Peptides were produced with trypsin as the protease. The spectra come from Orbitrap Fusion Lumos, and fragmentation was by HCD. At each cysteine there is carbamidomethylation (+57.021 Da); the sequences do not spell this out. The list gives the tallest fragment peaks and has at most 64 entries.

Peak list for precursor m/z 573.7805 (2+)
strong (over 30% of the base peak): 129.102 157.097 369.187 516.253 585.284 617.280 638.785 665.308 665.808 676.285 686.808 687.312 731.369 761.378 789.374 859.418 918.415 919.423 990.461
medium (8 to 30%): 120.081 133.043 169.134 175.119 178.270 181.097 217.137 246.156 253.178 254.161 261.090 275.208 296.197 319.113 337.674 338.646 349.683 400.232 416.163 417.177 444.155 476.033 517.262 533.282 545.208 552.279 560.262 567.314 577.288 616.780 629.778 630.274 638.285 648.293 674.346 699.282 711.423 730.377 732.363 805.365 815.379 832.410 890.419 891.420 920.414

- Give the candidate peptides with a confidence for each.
  (+43.01)-IMEYYEKK - very likely, 90%

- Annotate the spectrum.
  129.102 a1
157.097 b1
275.208 y2
417.177 b3
567.314 y4
730.377 y5
859.418 y6
990.461 y7

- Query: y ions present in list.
  y2, y4, y5, y6 and y7.